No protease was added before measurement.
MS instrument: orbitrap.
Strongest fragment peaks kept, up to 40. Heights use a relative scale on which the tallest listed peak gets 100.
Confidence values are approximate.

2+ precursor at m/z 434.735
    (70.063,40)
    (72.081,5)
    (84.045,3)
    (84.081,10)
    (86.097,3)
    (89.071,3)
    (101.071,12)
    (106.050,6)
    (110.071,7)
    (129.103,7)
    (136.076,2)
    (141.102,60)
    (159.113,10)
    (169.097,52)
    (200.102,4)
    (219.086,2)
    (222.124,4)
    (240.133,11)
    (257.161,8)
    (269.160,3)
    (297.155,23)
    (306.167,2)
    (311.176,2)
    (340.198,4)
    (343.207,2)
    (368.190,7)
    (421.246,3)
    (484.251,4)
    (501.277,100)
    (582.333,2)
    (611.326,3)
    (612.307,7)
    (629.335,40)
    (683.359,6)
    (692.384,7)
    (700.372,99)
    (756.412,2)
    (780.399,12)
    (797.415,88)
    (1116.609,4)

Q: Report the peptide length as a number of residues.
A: Peptide length = 9 residues.

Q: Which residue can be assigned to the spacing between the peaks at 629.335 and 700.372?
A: Gap of 71.037 observed, consistent with residue mass 71.037 for alanine (A).

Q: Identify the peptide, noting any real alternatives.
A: APAQPRAAS
Chance of being right: 99%

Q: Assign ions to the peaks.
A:
70.063 → Imm-P
84.045 → Imm-Q-NH3
101.071 → Imm-Q
106.050 → y1
141.102 → a2
169.097 → b2
200.102 → int AQ
222.124 → b3-H2O
240.133 → b3
297.155 → int PAQ
306.167 → y6-H2O²⁺
311.176 → b6²⁺
340.198 → a4
368.190 → b4
484.251 → y5-NH3
501.277 → y5
611.326 → y6-H2O
612.307 → y6-NH3
629.335 → y6
692.384 → b7
700.372 → y7
780.399 → y8-NH3
797.415 → y8

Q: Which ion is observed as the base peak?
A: m/z 501.277 is y5: the last 5 residues (PRAAS), charge 1+.

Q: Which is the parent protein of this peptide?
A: Cathepsin F (CTSF, Q9UBX1), residues 20 to 28 (not unique: other genes encoding it, 1).

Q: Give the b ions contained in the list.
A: b2, b3, b4, b6 and b7.